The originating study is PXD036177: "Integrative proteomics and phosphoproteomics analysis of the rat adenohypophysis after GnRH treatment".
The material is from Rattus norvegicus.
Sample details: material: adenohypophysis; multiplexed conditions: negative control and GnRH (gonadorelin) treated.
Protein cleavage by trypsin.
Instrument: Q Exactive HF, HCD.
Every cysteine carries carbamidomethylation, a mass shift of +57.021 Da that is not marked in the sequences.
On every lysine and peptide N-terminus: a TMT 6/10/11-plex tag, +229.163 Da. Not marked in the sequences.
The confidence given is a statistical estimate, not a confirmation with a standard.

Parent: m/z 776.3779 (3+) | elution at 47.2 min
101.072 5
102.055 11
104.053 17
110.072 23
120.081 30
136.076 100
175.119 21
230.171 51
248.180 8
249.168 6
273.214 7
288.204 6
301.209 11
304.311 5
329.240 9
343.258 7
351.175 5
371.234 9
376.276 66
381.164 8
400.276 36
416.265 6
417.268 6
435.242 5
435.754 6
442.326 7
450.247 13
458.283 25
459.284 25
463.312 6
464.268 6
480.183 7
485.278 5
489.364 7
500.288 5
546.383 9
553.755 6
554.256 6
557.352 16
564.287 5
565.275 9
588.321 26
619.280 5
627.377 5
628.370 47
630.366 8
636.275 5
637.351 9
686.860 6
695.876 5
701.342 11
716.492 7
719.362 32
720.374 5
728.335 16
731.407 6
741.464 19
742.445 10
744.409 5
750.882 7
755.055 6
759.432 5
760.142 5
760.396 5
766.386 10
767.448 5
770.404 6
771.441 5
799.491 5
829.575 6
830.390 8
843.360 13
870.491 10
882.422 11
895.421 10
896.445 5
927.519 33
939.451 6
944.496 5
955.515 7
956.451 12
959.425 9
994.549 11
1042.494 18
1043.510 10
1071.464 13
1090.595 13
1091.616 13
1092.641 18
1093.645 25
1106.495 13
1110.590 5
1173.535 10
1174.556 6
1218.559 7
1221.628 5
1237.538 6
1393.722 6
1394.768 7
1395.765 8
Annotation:
- 175.119: y1 +R
- 288.204: y2 +I
- 435.242: y3 +M(+15.99)
- 564.287: y4 +E
- 701.342: y5 +H
- 351.175: y5 2+
- 830.390: y6 +E
- 959.425: y7 +E
- 1106.495: y8 +F
- 553.755: y8 2+
- 1237.538: y9 +M
- 619.280: y9 2+
- 301.209: b1 +A
- 400.276: b2 +V
- 628.370: b4 +PM
- 741.464: b5 +I
- 870.491: b6 +E
- 927.519: b7 +G
- 1090.595: b8 +Y
- 1221.628: b9 +M
- 882.422: b13 2+
- 500.288: y4-CH4SO
- 766.386: y6-CH4SO
- 1042.494: y8-CH4SO
- 1173.535: y9-CH4SO
- 273.214: a1
- 102.055: E immonium
- 104.053: M immonium
- 110.072: H immonium
- 120.081: F immonium
- 136.076: Y immonium
- 230.171: cleaved tag
- 554.256: y8 2+ iso1
Best candidate: AVPMIEGYMFEEHEM(+15.99)IR
How sure: 0.99
Elemental formula: C100[13C]4H160N23[15N]O30S3
Monoisotopic mass: 2326.0999 Da
Error: +5.1 ppm
Matched intensity: 46%
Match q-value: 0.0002
Source protein: Protein unc-45 homolog A (Unc45a, Q32PZ3)
Location: 776-792
Organism: Rattus norvegicus
Observed mass: 2326.112 Da